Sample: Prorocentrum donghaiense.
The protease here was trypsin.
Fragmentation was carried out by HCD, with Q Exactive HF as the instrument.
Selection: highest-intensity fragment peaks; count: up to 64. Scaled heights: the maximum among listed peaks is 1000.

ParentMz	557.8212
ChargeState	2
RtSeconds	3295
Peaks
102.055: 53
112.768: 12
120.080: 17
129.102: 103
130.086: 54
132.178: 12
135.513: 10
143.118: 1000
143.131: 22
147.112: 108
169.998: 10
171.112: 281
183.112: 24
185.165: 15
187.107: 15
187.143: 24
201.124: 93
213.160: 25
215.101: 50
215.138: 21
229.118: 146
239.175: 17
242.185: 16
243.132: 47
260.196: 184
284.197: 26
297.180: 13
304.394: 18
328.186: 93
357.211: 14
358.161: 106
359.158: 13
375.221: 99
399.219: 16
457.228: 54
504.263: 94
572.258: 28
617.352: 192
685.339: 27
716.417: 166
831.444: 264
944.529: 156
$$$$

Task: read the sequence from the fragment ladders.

Taking the precursor at m/z 557.8212 with its charge of 2+, we get a neutral mass of 1113.628 Da.

y series, reading in from the C-terminus, initial value water plus a proton (19.018):
y1 147.112: +128.094 = K
y2 260.196: +113.084 = L/I
y3 375.221: +115.025 = D
y4 504.263: +129.042 = E
y5 617.352: +113.089 = L/I
y6 716.417: +99.065 = V
y7 831.444: +115.027 = D
y8 944.529: +113.085 = L/I
Final y -> MH+: 170.11 = a gap that fits A + V, or G + L/I (order open)

b ladder from the N-terminus, baseline proton = 1.007:
b2 171.112: +170.105 = a gap that fits A + V, or G + L/I (order open)
b3 284.197: +113.085 = L/I
b4 399.219: +115.022 = D

Sequence with mass gaps: <gap 170.105>LDVLEDLK. Any L could be I.

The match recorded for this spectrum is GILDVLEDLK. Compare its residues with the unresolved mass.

GI accounts for the 170.105 gap (calc. 170.106).
Peptide mass: 1113.628 Da (calculated).

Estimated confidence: 99%
Peak labels:
- y1+, 147.112
- y2+, 260.196
- y3+, 375.221
- y4+, 504.263
- y5+, 617.352
- y6+, 716.417
- y7+, 831.444
- y8+, 944.529
- b2+, 171.112
- b3+, 284.197
- b4+, 399.219
- y1-H2O+, 129.102
- y1-NH3+, 130.086
- y2-H2O+, 242.185
- y3-H2O+, 357.211
- a2+, 143.118
- int(VL-CO), 185.165
- int(DV-CO), 187.107
- int(LD-CO), 201.124
- int(VL), 213.160
- int(DV), 215.101
- int(LE-CO), 215.138
- int(LD), 229.118
- int(LE), 243.132
- int(LDV), 328.186
- int(LED), 358.161
- int(DVLE), 457.228
- imm(E), 102.055